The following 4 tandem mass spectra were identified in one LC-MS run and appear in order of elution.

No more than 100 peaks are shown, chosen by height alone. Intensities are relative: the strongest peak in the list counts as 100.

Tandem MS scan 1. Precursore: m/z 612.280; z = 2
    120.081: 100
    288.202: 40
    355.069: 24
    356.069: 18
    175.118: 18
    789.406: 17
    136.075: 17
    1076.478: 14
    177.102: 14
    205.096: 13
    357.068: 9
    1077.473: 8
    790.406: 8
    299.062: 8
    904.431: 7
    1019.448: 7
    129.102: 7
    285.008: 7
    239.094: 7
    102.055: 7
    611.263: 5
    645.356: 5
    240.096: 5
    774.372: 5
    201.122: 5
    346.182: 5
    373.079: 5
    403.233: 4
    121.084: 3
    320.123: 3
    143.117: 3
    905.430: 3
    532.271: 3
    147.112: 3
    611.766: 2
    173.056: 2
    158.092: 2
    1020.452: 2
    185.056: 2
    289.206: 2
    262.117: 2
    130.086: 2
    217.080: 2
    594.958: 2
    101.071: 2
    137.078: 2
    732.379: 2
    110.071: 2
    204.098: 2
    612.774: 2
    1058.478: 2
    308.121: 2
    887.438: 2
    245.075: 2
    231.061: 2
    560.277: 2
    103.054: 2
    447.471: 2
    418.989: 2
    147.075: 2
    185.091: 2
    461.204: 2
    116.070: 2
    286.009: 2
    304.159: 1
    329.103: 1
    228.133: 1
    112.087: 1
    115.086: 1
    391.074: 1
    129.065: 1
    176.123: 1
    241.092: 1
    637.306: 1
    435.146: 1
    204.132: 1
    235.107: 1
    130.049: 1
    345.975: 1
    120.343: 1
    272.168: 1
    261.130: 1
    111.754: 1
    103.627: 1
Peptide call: FGDDGSLEDIR [0.99]
PTMs: none
Organism: Homo sapiens
Neutral mass: 1222.545 Da
Peak annotations: {"175.12": "y1+", "288.20": "y2+", "403.23": "y3+", "532.27": "y4+", "645.36": "y5+", "732.38": "y6+", "789.41": "y7+", "904.43": "y8+", "1019.45": "y9+", "1076.48": "y10+", "205.10": "b2+", "320.12": "b3+", "435.15": "b4+", "158.09": "y1-NH3+", "1058.48": "y10-H2O+", "177.10": "a2+", "173.06": "int. GD", "201.12": "int. SL", "217.08": "int. ED-CO", "231.06": "int. DD", "245.08": "int. ED", "102.06": "imm E", "112.09": "imm R-NH3", "120.08": "imm F", "121.08": "imm F M+1", "176.12": "y1+ M+1", "289.21": "y2+ M+1", "790.41": "y7+ M+1", "905.43": "y8+ M+1", "1020.45": "y9+ M+1", "1077.47": "y10+ M+1"}

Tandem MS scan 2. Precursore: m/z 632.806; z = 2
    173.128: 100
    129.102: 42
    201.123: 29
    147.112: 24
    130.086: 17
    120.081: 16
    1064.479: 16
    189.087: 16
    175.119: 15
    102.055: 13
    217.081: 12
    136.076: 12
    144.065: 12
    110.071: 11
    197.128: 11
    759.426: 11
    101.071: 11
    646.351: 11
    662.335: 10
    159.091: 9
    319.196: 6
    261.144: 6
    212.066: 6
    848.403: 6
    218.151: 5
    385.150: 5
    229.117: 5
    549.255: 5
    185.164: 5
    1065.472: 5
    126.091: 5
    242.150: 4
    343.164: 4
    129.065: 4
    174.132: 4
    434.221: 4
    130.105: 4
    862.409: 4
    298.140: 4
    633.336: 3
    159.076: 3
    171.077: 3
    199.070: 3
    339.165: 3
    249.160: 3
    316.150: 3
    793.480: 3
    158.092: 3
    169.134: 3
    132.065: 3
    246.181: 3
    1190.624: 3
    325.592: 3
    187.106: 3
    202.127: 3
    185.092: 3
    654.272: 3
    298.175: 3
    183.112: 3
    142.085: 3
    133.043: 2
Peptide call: TVDTWLDDTAK [0.99]
PTMs: none
Organism: Homo sapiens
Neutral mass: 1263.597 Da
Peak annotations: {"147.11": "y1+", "218.15": "y2+", "319.20": "y3+", "434.22": "y4+", "549.26": "y5+", "662.34": "y6+", "848.40": "y7+", "1064.48": "y9+", "201.12": "b2+", "316.15": "b3+", "129.10": "y1-H2O+", "130.09": "y1-NH3+", "183.11": "b2-H2O+", "298.14": "b3-H2O+", "173.13": "a2+", "189.09": "int. DT-CO", "199.07": "int. DT-H2O", "217.08": "int. DT", "229.12": "int. LD", "159.09": "imm W", "130.11": "y1-H2O+ M+1", "174.13": "a2+ M+1", "202.13": "b2+ M+1"}

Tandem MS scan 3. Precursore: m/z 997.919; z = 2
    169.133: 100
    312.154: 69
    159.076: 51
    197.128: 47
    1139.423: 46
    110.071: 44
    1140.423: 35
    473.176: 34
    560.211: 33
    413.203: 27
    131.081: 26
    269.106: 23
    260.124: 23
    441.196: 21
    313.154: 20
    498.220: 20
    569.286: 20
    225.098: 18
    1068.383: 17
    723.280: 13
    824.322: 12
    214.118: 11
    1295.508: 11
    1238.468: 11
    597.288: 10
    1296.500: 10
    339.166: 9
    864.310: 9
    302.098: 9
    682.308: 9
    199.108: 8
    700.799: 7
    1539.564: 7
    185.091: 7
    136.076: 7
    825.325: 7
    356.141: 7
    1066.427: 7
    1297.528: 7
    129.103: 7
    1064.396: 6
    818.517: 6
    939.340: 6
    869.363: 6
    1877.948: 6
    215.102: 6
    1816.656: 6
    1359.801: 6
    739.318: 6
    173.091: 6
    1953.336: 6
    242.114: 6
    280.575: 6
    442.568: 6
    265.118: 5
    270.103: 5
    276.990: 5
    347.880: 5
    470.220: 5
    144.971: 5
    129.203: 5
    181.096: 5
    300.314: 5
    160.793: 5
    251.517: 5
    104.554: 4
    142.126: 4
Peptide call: SATPVDEGVAEDTYSHMEG [0.99]
PTMs: none
Organism: Homo sapiens
Neutral mass: 1993.823 Da
Peak annotations: {"473.18": "y4+", "560.21": "y5+", "723.28": "y6+", "824.32": "y7+", "939.34": "y8+", "1068.38": "y9+", "1139.42": "y10+", "1238.47": "y11+", "1295.51": "y12+", "1539.56": "y14+", "159.08": "b2+", "260.12": "b3+", "242.11": "b3-H2O+", "339.17": "b4-H2O+", "682.31": "b7-H2O+", "739.32": "b8-H2O+", "131.08": "a2+", "302.10": "int. DEG", "312.15": "int. PVD", "413.20": "int. TPVD", "441.20": "int. PVDE", "498.22": "int. PVDEG", "597.29": "int. PVDEGV", "110.07": "imm H", "136.08": "imm Y", "313.15": "int. PVD M+1", "825.33": "y7+ M+1", "1140.42": "y10+ M+1"}

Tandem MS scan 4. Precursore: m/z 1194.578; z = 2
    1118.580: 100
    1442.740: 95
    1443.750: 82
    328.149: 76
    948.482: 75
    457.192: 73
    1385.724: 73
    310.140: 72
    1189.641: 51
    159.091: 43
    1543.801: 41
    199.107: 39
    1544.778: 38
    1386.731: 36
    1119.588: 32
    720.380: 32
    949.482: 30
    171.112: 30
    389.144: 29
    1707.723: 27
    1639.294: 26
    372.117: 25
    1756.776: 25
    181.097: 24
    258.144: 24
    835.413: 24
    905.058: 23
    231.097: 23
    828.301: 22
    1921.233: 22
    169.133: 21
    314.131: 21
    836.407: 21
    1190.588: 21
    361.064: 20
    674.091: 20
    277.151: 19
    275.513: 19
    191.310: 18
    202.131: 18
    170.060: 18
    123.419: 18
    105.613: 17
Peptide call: WSDPTEETGPVAGILDTETLEK [0.90]
PTMs: none
Organism: Homo sapiens
Neutral mass: 2387.141 Da
Peak annotations: {"720.38": "y6+", "835.41": "y7+", "948.48": "y8+", "1118.58": "y10+", "1189.64": "y11+", "1385.72": "y13+", "1442.74": "y14+", "1543.80": "y15+", "389.14": "b3+", "258.14": "y2-H2O+", "310.14": "int. PTE-H2O", "314.13": "int. DPT", "328.15": "int. PTE", "457.19": "int. PTEE", "159.09": "imm W", "949.48": "y8+ M+1", "1119.59": "y10+ M+1", "1386.73": "y13+ M+1", "1443.75": "y14+ M+1"}

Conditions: This sample is of Homo sapiens origin. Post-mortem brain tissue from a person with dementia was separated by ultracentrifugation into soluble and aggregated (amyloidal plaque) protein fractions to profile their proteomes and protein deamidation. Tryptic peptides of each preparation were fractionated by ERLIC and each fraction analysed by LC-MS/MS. The sample: run type: fraction series; material: post-mortem brain tissue; clinical group: dementia; fraction: ERLIC fraction 15. Method used for fragmentation: HCD.